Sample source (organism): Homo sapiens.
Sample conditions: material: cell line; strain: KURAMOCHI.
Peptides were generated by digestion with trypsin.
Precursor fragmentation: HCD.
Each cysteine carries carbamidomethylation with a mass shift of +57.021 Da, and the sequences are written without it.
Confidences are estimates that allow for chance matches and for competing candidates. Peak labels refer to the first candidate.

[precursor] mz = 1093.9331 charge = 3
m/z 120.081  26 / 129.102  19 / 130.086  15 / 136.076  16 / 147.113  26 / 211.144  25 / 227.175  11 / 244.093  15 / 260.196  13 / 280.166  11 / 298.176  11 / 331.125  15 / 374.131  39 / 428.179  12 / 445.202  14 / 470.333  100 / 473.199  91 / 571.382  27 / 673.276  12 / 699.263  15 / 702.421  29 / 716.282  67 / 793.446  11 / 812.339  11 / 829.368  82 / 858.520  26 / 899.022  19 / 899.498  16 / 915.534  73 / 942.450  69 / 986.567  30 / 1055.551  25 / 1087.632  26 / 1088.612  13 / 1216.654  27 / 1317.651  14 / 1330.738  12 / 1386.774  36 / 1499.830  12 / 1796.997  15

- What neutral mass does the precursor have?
  In daltons, 3278.777, from (m/z − 1.00728) × 3.

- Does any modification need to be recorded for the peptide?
  Yes - carbamylation on the N-terminus.

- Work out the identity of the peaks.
  y1+ (147.113) | y2+ (260.196) | y4+ (470.333) | y5+ (571.382) | y6+ (702.421) | y8+ (858.520) | y9+ (915.534) | y10+ (986.567) | y11+ (1087.632) | y12+ (1216.654) | y14+ (1386.774) | y15+ (1499.830) | y18+ (1796.997) | y18++ (899.022) | b3+ (374.131) | b4+ (473.199) | b6+ (716.282) | b7+ (829.368) | b8+ (942.450) | b9+ (1055.551) | y1-H2O+ (129.102) | y1-NH3+ (130.086) | b6-NH3+ (699.263) | b7-NH3+ (812.339) | a4+ (445.202) | PL internal (211.144) | LL internal (227.175) | EN internal (244.093) | VTP-H2O internal (280.166) | VTP internal (298.176)

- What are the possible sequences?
  [+43.0058]-SENVQDLLLLDVTPLSLGIETAGGVMTPLIK [near certain]

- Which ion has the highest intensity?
  m/z 470.333 represents y4+, namely the last 4 residues (PLIK), charge 1+.

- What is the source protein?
  Heat shock-related 70 kDa protein 2 (HSPA2, P54652), residues 388 to 418.

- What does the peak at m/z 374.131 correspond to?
  The identity of the m/z 374.131 peak is b3+: the first 3 residues (SEN), charge 1+.

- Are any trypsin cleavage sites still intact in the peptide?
  No site was missed.